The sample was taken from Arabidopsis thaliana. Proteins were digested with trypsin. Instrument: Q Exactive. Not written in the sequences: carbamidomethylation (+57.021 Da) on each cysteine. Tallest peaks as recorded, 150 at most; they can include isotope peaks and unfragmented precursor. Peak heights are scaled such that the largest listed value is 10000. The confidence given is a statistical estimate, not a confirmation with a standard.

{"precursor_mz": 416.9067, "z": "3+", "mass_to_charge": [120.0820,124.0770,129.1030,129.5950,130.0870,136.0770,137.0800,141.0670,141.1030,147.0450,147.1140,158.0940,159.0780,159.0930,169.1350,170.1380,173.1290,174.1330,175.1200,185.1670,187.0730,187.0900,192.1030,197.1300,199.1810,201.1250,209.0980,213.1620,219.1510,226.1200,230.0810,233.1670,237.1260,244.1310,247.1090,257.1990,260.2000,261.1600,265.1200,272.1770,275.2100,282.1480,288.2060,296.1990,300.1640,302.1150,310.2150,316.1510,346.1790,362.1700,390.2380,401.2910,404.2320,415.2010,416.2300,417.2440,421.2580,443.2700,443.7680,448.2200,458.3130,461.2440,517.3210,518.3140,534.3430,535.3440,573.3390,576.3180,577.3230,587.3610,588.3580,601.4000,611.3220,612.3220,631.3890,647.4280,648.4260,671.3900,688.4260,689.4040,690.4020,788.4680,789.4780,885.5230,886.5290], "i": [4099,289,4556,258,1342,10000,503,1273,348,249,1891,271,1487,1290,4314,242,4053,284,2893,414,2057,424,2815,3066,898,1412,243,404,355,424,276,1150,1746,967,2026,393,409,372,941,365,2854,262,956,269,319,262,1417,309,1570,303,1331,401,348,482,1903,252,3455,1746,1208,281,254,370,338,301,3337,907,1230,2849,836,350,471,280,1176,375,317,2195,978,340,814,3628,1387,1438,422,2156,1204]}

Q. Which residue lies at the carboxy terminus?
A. K (lysine).

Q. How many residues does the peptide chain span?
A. It has 10 residues.

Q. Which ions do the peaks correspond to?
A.
- 147.11: y1 +K
- 275.21: y2 +K
- 390.24: y3 +D
- 576.32: y4 +W
- 689.40: y5 +L
- 788.47: y6 +V
- 885.52: y7 +P
- 443.27: y7^2
- 265.12: b2 +YT
- 461.24: b4 +VP
- 129.10: y1-18
- 130.09: y1-17
- 257.20: y2-18
- 129.60: y2-17^2
- 671.39: y5-18
- 247.11: b2-18
- 346.18: b3-18
- 237.13: a2
- 296.20: int VPV
- 310.22: int PVL
- 415.20: int LWD
- 611.32: int PVLWD
- 136.08: imm Y
- 159.09: imm W
- 137.08: imm Y+i
- 443.77: y7^2+i
- 577.32: y4+i
- 612.32: int PVLWD+i
- 690.40: y5+i
- 789.48: y6+i
- 886.53: y7+i

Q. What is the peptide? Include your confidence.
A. YTVPVLWDKK (0.99)

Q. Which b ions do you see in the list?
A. b2 and b4.

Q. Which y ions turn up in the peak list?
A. y1, y2, y3, y4, y5, y6 and y7.